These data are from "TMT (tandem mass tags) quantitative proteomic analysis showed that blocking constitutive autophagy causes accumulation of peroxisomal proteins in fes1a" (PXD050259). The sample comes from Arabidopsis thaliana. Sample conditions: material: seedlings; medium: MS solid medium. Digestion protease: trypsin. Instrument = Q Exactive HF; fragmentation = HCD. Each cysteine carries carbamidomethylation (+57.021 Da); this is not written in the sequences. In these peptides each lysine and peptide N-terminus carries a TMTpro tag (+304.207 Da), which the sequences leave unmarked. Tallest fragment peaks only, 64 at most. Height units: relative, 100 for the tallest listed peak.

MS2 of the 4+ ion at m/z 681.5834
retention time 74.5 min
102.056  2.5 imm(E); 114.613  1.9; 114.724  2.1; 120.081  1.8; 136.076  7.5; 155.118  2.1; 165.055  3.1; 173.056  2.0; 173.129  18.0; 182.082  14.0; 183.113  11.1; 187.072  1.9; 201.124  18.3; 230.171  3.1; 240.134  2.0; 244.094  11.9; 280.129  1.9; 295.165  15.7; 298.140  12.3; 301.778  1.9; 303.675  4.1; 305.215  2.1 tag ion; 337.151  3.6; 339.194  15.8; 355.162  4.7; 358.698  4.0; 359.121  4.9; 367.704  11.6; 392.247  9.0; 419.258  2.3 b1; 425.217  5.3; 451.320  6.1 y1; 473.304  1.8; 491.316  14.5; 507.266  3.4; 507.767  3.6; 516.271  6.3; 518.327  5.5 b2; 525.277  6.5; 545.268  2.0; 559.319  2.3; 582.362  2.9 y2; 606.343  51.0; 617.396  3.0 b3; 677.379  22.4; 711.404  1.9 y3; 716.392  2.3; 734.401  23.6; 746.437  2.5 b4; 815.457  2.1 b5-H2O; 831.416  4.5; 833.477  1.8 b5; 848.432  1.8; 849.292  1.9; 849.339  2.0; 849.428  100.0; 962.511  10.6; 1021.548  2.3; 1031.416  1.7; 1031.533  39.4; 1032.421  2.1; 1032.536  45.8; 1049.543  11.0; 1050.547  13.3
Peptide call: NVVESLEAM[Oxidation]NEEEAM[Oxidation]EMK, 0.90
Elemental formula: C100[13C]14H189N23[15N]4O42S3 | Precursor mass error: +1.8 ppm | Intensity explained: 5% | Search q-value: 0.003